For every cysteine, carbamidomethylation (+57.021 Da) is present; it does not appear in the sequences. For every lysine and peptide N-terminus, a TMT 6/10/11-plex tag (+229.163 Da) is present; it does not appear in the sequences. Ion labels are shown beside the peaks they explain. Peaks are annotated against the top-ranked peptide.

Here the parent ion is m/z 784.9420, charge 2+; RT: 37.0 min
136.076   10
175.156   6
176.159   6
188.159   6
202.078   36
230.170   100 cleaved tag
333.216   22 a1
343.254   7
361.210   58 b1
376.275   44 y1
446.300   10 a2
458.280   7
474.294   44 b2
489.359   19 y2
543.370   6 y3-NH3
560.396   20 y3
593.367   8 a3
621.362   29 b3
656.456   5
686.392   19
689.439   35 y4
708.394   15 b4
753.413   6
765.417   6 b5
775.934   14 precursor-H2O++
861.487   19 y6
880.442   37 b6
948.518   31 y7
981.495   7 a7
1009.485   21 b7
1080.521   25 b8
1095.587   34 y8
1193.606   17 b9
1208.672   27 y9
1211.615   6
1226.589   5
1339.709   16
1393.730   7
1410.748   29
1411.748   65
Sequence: MLFSGDEALK (0.99)
Modifications: only the fixed ones; Calculated mass: 1567.8686 Da; Precursor error: +0.6 ppm; Explained intensity: 73%; Backbone bonds with an ion: 9 of 9; Precursor neutral mass: 1567.869 Da; Stretches of unproven order: none

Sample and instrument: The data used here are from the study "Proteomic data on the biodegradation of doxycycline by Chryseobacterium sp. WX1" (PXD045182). Sample: Chryseobacterium sp. P567. The peptides result from digestion with trypsin. Setup: Orbitrap Exploris 480, HCD.